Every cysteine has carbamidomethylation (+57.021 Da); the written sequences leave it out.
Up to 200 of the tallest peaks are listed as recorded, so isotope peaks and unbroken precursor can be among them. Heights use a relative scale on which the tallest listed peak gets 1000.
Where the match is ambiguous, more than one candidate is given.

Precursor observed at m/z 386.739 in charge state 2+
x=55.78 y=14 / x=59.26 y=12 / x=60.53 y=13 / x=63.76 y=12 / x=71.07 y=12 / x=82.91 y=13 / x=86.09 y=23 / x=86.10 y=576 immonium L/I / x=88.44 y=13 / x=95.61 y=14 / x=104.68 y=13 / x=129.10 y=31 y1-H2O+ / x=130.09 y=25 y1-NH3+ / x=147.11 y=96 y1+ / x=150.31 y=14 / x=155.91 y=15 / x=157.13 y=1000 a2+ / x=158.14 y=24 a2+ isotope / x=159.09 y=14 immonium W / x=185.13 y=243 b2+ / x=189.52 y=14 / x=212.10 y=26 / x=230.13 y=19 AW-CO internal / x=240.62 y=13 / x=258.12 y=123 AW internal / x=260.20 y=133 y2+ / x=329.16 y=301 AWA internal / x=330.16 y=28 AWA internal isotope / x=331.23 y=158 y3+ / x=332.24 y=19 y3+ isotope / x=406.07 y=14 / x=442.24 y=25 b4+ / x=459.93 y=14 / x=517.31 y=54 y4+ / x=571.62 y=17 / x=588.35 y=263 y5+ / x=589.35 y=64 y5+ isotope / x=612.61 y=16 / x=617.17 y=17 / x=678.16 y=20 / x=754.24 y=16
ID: AIAWALK (99%)
Modifications: none; Elemental formula: C38H61N9O8; Bond coverage: 5 of 6; Source protein: 3-oxoacyl-[acyl-carrier-protein] synthase 2 (fabF, P73283); Position in protein: 286-292; Taxon: Synechocystis sp.

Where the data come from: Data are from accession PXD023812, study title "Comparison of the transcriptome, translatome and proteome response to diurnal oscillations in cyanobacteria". The sample material stems from Synechocystis sp. PCC 6803 substr. GT-I. Recorded for this sample: strain: PCC 6803 substrain GT-I; material: cells; medium: BG-11; setting: turbidostat photobioreactor, artificial day-night light regime, 7% CO2. Protein digestion was performed with trypsin. Instrument used: Q Exactive HF. Fragmentation used: HCD.